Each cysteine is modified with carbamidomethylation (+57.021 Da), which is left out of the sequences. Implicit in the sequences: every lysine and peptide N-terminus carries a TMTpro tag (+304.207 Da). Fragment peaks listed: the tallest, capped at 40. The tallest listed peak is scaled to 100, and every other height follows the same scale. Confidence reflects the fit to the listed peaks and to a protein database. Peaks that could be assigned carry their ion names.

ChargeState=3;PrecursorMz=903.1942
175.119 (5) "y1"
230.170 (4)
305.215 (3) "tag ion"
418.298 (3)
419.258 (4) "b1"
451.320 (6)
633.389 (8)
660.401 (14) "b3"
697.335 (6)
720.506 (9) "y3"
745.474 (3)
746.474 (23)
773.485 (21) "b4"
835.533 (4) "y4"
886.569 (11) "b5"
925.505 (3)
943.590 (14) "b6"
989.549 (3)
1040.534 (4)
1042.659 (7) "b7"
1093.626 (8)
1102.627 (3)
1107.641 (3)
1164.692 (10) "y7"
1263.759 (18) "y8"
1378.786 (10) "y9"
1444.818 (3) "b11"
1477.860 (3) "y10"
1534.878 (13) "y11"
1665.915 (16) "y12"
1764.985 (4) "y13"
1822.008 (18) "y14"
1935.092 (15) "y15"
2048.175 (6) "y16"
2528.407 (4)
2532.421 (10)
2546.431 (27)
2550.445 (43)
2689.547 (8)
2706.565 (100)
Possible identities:
1. NQLILGVMGVDVSLEDIKR (99%)
Mods: only the fixed ones
Chemical formula: C107[13C]14H209N27[15N]4O35S
Monoisotopic mass: 2706.5599 Da
Precursor error: +0.3 ppm
Share of listed intensity explained: 44%
Cleavages seen: 14 of 18
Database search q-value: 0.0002
Source protein: Voltage-dependent calcium channel subunit alpha-2/delta-1 (Cacna2d1, P54290)
Protein positions: 480-498
Protein's organism: Rattus norvegicus
Likely also present: ASAVLPPTCIQLLDSSNWK [z=3] - y1 451.320, b4 633.389, b5 746.474, y5 925.505, y6 1040.534

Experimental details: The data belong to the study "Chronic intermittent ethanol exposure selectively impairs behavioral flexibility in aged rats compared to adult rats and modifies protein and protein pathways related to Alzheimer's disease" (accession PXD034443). Source organism: Rattus norvegicus. Recorded for this sample: material: hippocampus; time: young adult (8 weeks old at start); tmt mix: ethanol gavage and water gavage rats; fraction: 14. Peptides were produced with trypsin as the protease. MS used: Q Exactive HF.